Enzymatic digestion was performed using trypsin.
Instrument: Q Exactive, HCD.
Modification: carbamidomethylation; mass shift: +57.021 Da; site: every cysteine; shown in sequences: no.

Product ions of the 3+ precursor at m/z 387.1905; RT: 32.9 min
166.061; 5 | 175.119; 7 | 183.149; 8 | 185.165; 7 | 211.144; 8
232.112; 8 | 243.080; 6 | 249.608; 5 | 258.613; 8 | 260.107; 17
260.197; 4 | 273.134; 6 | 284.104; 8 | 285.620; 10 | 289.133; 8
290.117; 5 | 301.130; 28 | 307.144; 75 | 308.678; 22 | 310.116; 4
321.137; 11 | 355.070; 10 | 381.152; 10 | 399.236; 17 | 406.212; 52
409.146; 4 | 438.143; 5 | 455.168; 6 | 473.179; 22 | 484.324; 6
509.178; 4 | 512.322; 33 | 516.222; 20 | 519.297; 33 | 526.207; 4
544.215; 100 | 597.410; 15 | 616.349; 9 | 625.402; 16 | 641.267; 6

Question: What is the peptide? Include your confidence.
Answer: YHGDAPLVCK, secure

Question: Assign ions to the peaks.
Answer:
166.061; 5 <unknown> | 175.119; 7 <unknown> | 183.149; 8 <internal-PL-28> | 185.165; 7 <unknown> | 211.144; 8 <internal-PL>
232.112; 8 <internal-VC-28> | 243.080; 6 <unknown> | 249.608; 5 <unknown> | 258.613; 8 <unknown> | 260.107; 17 <internal-VC>
260.197; 4 <unknown> | 273.134; 6 <a(2)> | 284.104; 8 <unknown> | 285.620; 10 <unknown> | 289.133; 8 <y(2)-18>
290.117; 5 <y(2)-17> | 301.130; 28 <b(2)> | 307.144; 75 <y(2)> | 308.678; 22 <y(5)(2+)> | 310.116; 4 <internal-HGD>
321.137; 11 <b(6)(2+)> | 355.070; 10 <unknown> | 381.152; 10 <internal-HGDA> | 399.236; 17 <unknown> | 406.212; 52 <y(3)>
409.146; 4 <unknown> | 438.143; 5 <unknown> | 455.168; 6 <b(4)-18> | 473.179; 22 <b(4)> | 484.324; 6 <unknown>
509.178; 4 <unknown> | 512.322; 33 <unknown> | 516.222; 20 <a(5)> | 519.297; 33 <y(4)> | 526.207; 4 <b(5)-18>
544.215; 100 <b(5)> | 597.410; 15 <unknown> | 616.349; 9 <y(5)> | 625.402; 16 <unknown> | 641.267; 6 <b(6)>

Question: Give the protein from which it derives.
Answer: Tryptophan synthase beta chain 2 (trpB2, O67409), residues 341 to 350.

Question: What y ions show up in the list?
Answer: y2, y3, y4 and y5.

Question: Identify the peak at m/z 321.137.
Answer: The peak at m/z 321.137 is the ion b(6)(2+), which here means the first 6 residues (YHGDAP), charge 2+.

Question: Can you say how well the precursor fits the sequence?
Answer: The theoretical m/z is 387.1903, which gives an error of +0.4 ppm.